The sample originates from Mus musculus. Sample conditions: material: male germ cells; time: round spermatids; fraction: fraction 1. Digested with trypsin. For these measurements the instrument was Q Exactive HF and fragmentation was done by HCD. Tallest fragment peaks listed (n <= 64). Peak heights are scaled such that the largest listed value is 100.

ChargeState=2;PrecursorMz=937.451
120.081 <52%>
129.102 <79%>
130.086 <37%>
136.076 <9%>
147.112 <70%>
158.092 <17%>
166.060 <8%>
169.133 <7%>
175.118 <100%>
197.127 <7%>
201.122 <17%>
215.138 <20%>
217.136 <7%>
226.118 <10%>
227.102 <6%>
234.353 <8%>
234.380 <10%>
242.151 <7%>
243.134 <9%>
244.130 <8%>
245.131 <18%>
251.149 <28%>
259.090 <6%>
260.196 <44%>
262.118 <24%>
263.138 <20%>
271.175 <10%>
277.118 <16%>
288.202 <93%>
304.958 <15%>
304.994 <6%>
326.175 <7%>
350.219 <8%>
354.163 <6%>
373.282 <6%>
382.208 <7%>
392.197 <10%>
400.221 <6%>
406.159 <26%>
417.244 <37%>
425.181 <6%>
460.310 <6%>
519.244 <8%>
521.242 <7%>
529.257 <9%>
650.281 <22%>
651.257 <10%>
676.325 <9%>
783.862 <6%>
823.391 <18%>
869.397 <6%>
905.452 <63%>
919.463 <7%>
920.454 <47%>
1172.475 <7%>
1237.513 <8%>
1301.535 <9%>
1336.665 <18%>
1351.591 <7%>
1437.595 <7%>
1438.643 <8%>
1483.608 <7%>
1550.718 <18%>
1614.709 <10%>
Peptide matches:
- FNYM(ox)AEREDELSLIK | firm, 99%
Mods: oxidation on M4; Monoisotopic mass: 1872.8928 Da; Bonds covered: 8 of 14; Source protein: SH2/SH3 adapter protein Nck1 (Nck1, Q99M51)
Matched peaks:
- imm. F, 120.081
- y(1)-H2O, 129.102
- y(1)-NH3, 130.086
- imm. Y, 136.076
- y(1), 147.112
- y(2), 260.196
- b(2), 262.118
- y(3), 373.282
- b(3), 425.181
- y(4), 460.310
- b(10)(2+), 651.257
- parent-CH4SO(2+), 905.452
- b(9), 1172.475
- b(10)-CH4SO, 1237.513
- b(12)-H2O, 1483.608
- b(13)-CH4SO, 1550.718
- b(13), 1614.709